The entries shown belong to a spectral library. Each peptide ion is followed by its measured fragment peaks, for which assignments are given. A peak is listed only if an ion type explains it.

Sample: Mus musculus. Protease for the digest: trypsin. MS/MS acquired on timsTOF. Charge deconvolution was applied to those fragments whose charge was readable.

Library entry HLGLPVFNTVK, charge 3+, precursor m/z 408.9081
86.097 / 0.729 (immonium L/I)
87.056 / 0.061 (immonium N)
110.072 / 0.335 (immonium H)
120.081 / 0.634 (immonium F)
129.103 / 0.232 (y1-H2O)
130.086 / 0.136 (y1-NH3)
147.113 / 0.258 (y1)
169.133 / 0.095 (internal PV-CO)
173.129 / 0.110 (internal TV-CO)
183.112 / 0.045 (internal TV-H2O)
197.129 / 0.056 (internal PV)
201.124 / 0.118 (internal TV)
216.098 / 0.058 (internal NT)
223.155 / 0.080 (a2)
246.182 / 0.094 (y2)
251.150 / 0.227 (b2)
262.119 / 0.102 (internal FN)
290.162 / 0.079 (b3-H2O)
308.172 / 0.191 (b3)
345.157 / 0.087 (internal FNT-H2O)
347.229 / 0.057 (y3)
363.166 / 0.093 (internal FNT)
393.261 / 0.190 (a4)
421.256 / 1.000 (b4)
461.271 / 0.081 (y4)
608.340 / 0.336 (y5)
617.374 / 0.075 (b6)
707.407 / 0.048 (y6)
How sure: high

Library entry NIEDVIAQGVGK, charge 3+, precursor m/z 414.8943
86.097 / 1.000 (immonium L/I)
101.071 / 0.050 (immonium Q)
129.102 / 0.142 (y1-H2O)
147.113 / 0.052 (y1)
157.134 / 0.216 (internal IA-CO)
185.128 / 0.114 (internal IA)
186.123 / 0.048 (y2-H2O)
187.108 / 0.032 (y2-NH3)
200.102 / 0.057 (internal AQ)
200.139 / 0.235 (a2)
204.134 / 0.191 (y2)
228.134 / 0.145 (b2)
245.076 / 0.044 (internal ED)
257.124 / 0.058 (internal AQG)
303.202 / 0.034 (y3)
357.176 / 0.035 (b3)
360.224 / 0.161 (y4)
471.256 / 0.098 (y5-NH3)
472.203 / 0.153 (b4)
488.281 / 0.044 (y5)
543.279 / 0.031 (a5)
559.320 / 0.237 (y6)
571.271 / 0.058 (b5)
672.401 / 0.031 (y7)
How sure: high

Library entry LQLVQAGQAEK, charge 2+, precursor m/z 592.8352
84.045 / 0.152 (immonium E-H2O)
84.081 / 0.141 (immonium K-NH3)
86.097 / 1.000 (immonium L/I)
101.071 / 0.120 (immonium Q)
102.055 / 0.070 (immonium E)
129.102 / 0.247 (y1-H2O)
130.086 / 0.079 (y1-NH3)
147.113 / 0.125 (y1)
214.155 / 0.076 (a2)
225.123 / 0.169 (b2-NH3)
242.150 / 0.701 (b2)
258.123 / 0.101 (y5-NH3++)
347.192 / 0.079 (y3)
355.234 / 0.197 (b3)
532.274 / 0.135 (y5)
603.310 / 0.158 (y6)
714.341 / 0.128 (y7-NH3)
731.369 / 0.205 (y7)
830.437 / 0.250 (y8)
943.522 / 0.395 (y9)
1184.657 / 0.061 (precursor)
How sure: high

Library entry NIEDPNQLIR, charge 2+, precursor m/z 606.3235
84.045 / 0.080 (immonium E-H2O)
86.097 / 0.665 (immonium L/I)
101.072 / 0.122 (immonium Q)
102.056 / 0.029 (immonium E)
175.119 / 0.051 (y1)
200.140 / 0.049 (a2)
211.108 / 0.048 (b2-NH3)
228.134 / 0.171 (b2)
356.192 / 0.040 (internal NQL)
643.384 / 0.043 (y5)
740.441 / 1.000 (y6)
855.470 / 0.160 (y7)
How sure: high

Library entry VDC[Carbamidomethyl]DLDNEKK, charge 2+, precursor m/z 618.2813
86.097 / 0.438 (immonium L/I)
102.056 / 0.083 (immonium E)
129.103 / 1.000 (y1-H2O)
130.086 / 0.265 (y1-NH3)
133.043 / 0.353 (immonium C(cam))
147.113 / 0.556 (y1)
187.108 / 0.335 (a2)
215.103 / 0.290 (b2)
275.208 / 0.245 (y2)
276.065 / 0.299 (internal DC[Carbamidomethyl])
391.092 / 0.175 (internal DC[Carbamidomethyl]D)
490.162 / 0.102 (b4)
502.723 / 0.079 (y8-NH3++)
518.294 / 0.198 (y4)
633.319 / 0.320 (y5)
746.404 / 0.275 (y6)
861.431 / 0.419 (y7)
1021.463 / 0.746 (y8)
1136.490 / 0.678 (y9)
How sure: high

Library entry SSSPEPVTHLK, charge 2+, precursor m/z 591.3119
84.045 / 0.033 (immonium E-H2O)
84.081 / 0.103 (immonium K-NH3)
86.097 / 0.137 (immonium L/I)
102.055 / 0.081 (immonium E)
110.072 / 0.106 (immonium H)
129.102 / 0.178 (y1-H2O)
130.086 / 0.061 (y1-NH3)
147.076 / 0.089 (a2)
147.113 / 0.156 (y1)
157.061 / 0.146 (b2-H2O)
157.097 / 0.074 (internal SP-CO)
175.071 / 0.075 (b2)
185.092 / 0.092 (internal SP)
199.108 / 0.212 (internal PE-CO)
227.103 / 0.354 (internal PE)
244.093 / 0.195 (b3-H2O)
260.196 / 0.057 (y2)
296.124 / 0.120 (internal SPE-H2O)
314.134 / 0.071 (internal SPE)
397.255 / 0.072 (y3)
498.304 / 0.080 (y4)
548.320 / 0.051 (internal PVTHL)
694.424 / 1.000 (y6)
805.455 / 0.111 (y7-H2O)
823.461 / 0.080 (y7)
920.520 / 0.544 (y8)
989.541 / 0.066 (y9-H2O)
1007.550 / 0.114 (y9)
How sure: high